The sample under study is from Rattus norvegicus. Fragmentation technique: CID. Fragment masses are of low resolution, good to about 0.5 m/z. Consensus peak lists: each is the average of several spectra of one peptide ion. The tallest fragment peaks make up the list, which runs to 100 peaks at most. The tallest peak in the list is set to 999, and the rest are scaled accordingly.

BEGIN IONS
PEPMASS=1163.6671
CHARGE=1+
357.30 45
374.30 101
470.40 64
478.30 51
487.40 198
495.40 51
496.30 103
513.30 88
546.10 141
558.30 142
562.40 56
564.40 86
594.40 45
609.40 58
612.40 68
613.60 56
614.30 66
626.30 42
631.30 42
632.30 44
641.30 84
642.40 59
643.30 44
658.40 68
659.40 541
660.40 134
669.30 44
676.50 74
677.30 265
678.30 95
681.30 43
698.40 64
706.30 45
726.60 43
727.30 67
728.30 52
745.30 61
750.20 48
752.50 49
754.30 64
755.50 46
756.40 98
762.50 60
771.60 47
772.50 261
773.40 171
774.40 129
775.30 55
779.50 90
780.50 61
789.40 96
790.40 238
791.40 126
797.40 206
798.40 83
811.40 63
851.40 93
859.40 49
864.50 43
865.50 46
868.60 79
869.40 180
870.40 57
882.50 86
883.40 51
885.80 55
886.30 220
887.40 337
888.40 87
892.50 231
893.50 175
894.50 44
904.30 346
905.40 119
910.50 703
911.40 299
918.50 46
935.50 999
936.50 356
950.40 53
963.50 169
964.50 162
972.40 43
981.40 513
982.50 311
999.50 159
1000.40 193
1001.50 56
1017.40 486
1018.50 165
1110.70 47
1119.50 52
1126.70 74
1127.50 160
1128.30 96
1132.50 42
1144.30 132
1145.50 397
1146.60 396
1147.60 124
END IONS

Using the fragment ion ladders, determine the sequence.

The precursor at m/z 1163.6671, charge 1+, has a neutral mass of 1162.660 Da.

In the y series, reading runs from the C-terminus and begins at water plus a proton (19.018):
y? 374.30: +355.28 = unidentified residues
y? 558.30: +184.00 = a gap (could be A + L/I, or P + S, in either order)
y? 659.40: +101.10 = T
y? 772.50: +113.10 = L/I
y? 935.50: +163.00 = Y
From the final y ion to the full peptide (MH+): 228.17 = a gap (could be D + L/I, or E + V, or M + P, or N + N, in either order)

b series, reading in from the N-terminus, initial value a proton (1.007):
b? 677.30: +676.29 = unidentified residues
b? 790.40: +113.10 = L/I
b? 904.30: +113.90 = N
b? 1017.40: +113.10 = L/I
Going from the last b ion to the whole peptide (MH+ minus water): 128.26 = K/Q

Given the precursor mass, the b ion at 677.30 and the y ion at 558.30 break bonds that are 70.93 apart: A

These singly charged ions give only part of the sequence: [gap 228.17]YLTALNL(K/Q). Mass does not tell L from I, so L stands for either.

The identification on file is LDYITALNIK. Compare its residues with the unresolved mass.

228.17 = LD (calculated 228.111)
Total: 1162.660 Da calculated, 1162.660 Da from the precursor.

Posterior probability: 0.99
Fragment ions:
374.30  y3
558.30  y5
641.30  y6-H2O
659.40  y6
660.40  y6 iso1
677.30  b6
678.30  b6 iso1
772.50  y7
790.40  b7
791.40  b7 iso1
887.40  b8-NH3
888.40  b8-NH3 iso1
904.30  b8
905.40  b8 iso1
935.50  y8
936.50  y8 iso1
999.50  b9-H2O
1017.40  b9
1018.50  b9 iso1
1145.50  prec-H2O